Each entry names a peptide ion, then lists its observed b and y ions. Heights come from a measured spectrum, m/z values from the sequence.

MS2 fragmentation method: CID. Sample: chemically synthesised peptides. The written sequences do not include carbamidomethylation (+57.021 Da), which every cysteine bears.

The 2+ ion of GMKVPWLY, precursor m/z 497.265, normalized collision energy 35
182.08, 340 <y1>
189.07, 30 <b2>
295.17, 150 <y2>
317.16, 40 <b3>
350.19, 50 <b6++>
406.73, 999 <b7++>
416.23, 300 <b4>
468.75, 290 <y7++>
481.24, 40 <y3>
513.29, 30 <b5>
578.30, 250 <y4>
677.37, 110 <y5>
699.36, 150 <b6>
805.46, 150 <y6>
812.45, 709 <b7>

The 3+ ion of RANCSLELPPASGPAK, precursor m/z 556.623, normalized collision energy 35
186.62, 10 <y4++>
314.18, 30 <y7++>
342.19, 50 <b3>
351.67, 20 <b6++>
362.70, 699 <y8++>
372.22, 20 <y4>
416.19, 160 <b7++>
419.25, 140 <y9++>
459.26, 80 <y5>
472.73, 999 <b8++>
483.77, 50 <y10++>
502.22, 20 <b4>
521.26, 200 <b9++>
530.29, 20 <y6>
540.31, 70 <y11++>
569.79, 10 <b10++>
583.82, 20 <y12++>
589.25, 30 <b5>
605.31, 40 <b11++>
627.35, 130 <y7>
648.82, 40 <b12++>
677.33, 20 <b13++>
702.34, 50 <b6>
720.86, 70 <y14++>
724.40, 849 <y8>
725.86, 300 <b14++>
761.38, 30 <b15++>
831.38, 260 <b7>
837.48, 70 <y9>
944.46, 260 <b8>
966.53, 70 <y10>

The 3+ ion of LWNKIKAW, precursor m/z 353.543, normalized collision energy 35
205.10, 20 <y1>
259.16, 30 <y4++>
271.66, 40 <b4++>
276.13, 50 <y2>
300.17, 50 <b2>
328.20, 10 <b5++>
380.23, 170 <y6++>
404.23, 40 <y3>
414.21, 10 <b3>
427.77, 40 <b7++>
473.27, 999 <y7++>
517.31, 30 <y4>
542.31, 10 <b4>

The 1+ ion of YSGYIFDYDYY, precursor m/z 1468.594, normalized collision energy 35
471.19, 10 <b4>
584.27, 90 <b5>
623.23, 30 <y4>
731.34, 190 <b6>
738.26, 10 <y5>
846.37, 330 <b7>
885.33, 150 <y6>
998.41, 70 <y7>
1009.43, 430 <b8>
1124.46, 669 <b9>
1161.48, 20 <y8>
1218.50, 70 <y9>
1287.52, 999 <b10>
1305.53, 30 <y10>

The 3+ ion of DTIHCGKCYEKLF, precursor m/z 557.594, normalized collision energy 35
166.09, 90 <y1>
217.08, 80 <b2>
234.12, 20 <b4++>
268.66, 10 <y4++>
279.17, 120 <y2>
330.17, 20 <b3>
350.19, 10 <y5++>
406.69, 30 <b7++>
407.27, 110 <y3>
430.20, 230 <y6++>
467.22, 140 <b4>
486.70, 120 <b8++>
494.25, 60 <y7++>
522.76, 270 <y8++>
536.31, 210 <y4>
568.24, 60 <b9++>
602.78, 340 <y9++>
627.26, 80 <b5>
632.76, 120 <b10++>
671.31, 829 <y10++>
684.28, 80 <b6>
696.81, 370 <b11++>
699.37, 200 <y5>
727.85, 380 <y11++>
753.35, 999 <b12++>
778.37, 20 <y12++>
812.37, 160 <b7>
859.40, 160 <y6>
1044.52, 30 <y8>
1135.47, 10 <b9>
1204.55, 30 <y9>
1264.51, 40 <b10>

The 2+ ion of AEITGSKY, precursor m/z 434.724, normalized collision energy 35
182.08, 270 <y1>
201.09, 599 <b2>
310.18, 40 <y2>
314.17, 270 <b3>
334.68, 210 <y6++>
344.19, 40 <b7++>
397.21, 110 <y3>
399.21, 40 <y7++>
415.22, 260 <b4>
454.23, 460 <y4>
472.24, 40 <b5>
555.28, 869 <y5>
559.27, 70 <b6>
668.36, 999 <y6>
687.37, 390 <b7>
797.40, 10 <y7>

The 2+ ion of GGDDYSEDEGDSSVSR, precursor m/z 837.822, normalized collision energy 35
262.15, 120 <y2>
345.10, 100 <b4>
361.22, 90 <y3>
448.25, 180 <y4>
508.17, 270 <b5>
535.28, 519 <y5>
540.73, 10 <y10++>
595.20, 90 <b6>
650.31, 160 <y6>
665.77, 60 <y12++>
707.33, 829 <y7>
723.29, 50 <y13++>
724.24, 170 <b7>
780.80, 20 <y14++>
951.40, 819 <y9>
968.31, 240 <b9>
1025.33, 40 <b10>
1080.44, 480 <y10>
1140.36, 230 <b11>
1167.48, 999 <y11>
1227.39, 80 <b12>
1314.42, 40 <b13>
1330.54, 150 <y12>
1413.49, 120 <b14>
1500.52, 40 <b15>

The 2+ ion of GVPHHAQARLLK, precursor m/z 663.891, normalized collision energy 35
391.21, 20 <b4>
468.79, 50 <y8++>
528.27, 40 <b5>
529.38, 20 <y4>
534.30, 40 <b10++>
537.32, 20 <y9++>
585.85, 999 <y10++>
590.84, 180 <b11++>
599.30, 140 <b6>
600.42, 110 <y5>
727.36, 10 <b7>
728.48, 40 <y6>
798.40, 10 <b8>
799.51, 110 <y7>
936.57, 140 <y8>
1073.63, 20 <y9>
1170.69, 10 <y10>

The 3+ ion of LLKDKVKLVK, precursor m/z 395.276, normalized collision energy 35
147.11, 60 <y1>
227.18, 150 <b2>
235.65, 10 <b4++>
244.18, 30 <y4++>
246.18, 20 <y2>
293.72, 60 <y5++>
299.70, 20 <b5++>
349.23, 130 <b6++>
355.27, 20 <b3>
357.77, 360 <y6++>
359.27, 80 <y3>
413.28, 40 <b7++>
415.28, 90 <y7++>
469.82, 40 <b8++>
470.30, 949 <b4>
479.33, 999 <y8++>
487.36, 90 <y4>
519.36, 330 <b9++>
535.87, 480 <y9++>
586.43, 40 <y5>
598.39, 40 <b5>
697.46, 20 <b6>
714.52, 30 <y6>
829.55, 70 <y7>

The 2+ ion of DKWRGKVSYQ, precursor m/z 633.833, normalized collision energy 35
244.13, 50 <b2>
310.14, 90 <y2>
386.22, 10 <b6++>
397.17, 30 <y3>
430.21, 30 <b3>
435.75, 30 <b7++>
479.27, 50 <b8++>
496.24, 60 <y4>
512.27, 110 <y8++>
560.80, 799 <b9++>
576.32, 999 <y9++>
586.31, 70 <b4>
624.34, 769 <y5>
643.33, 10 <b5>
681.36, 60 <y6>
771.43, 140 <b6>
837.46, 60 <y7>
870.49, 280 <b7>
957.53, 70 <b8>
1023.54, 120 <y8>
1120.59, 210 <b9>